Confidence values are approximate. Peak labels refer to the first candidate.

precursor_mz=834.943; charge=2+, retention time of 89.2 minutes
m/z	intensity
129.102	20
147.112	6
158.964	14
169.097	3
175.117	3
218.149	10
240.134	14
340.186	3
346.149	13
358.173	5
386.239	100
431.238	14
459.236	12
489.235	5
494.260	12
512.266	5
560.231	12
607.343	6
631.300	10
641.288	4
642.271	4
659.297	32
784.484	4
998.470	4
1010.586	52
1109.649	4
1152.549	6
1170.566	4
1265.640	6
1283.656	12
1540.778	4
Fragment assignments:
129.102: y1-H2O
147.112: y1
169.097: internal PA
218.149: y2
240.134: internal PAA
340.186: internal PEL
358.173: b3
386.239: y4
560.231: b5
631.300: a6
641.288: b6-H2O
642.271: b6-NH3
659.297: b6
784.484: y8
998.470: b9
1010.586: y10
1109.649: y11
1152.549: b11-H2O
1170.566: b11
1265.640: b12-H2O
1283.656: b12
1540.778: y15
Peptide matches:
1. KNDSDVPELATIPAAK (confidence 99%)
Formula: C72H121N19O26
Share of listed intensity explained: 80%
Backbone bonds with an ion: 10 of 15
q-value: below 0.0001
Protein match: Homocitrate synthase, cytosolic isozyme (LYS20, P48570)
Measured neutral mass: 1667.871 Da

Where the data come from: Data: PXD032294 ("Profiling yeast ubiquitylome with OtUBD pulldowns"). Sampled organism(s): Saccharomyces cerevisiae. Conditions of this sample: material: whole cell lysate, affinity pulldown eluate; medium: YPD; time: mid-exponential phase. Enzyme: trypsin. The spectra were recorded on Q Exactive.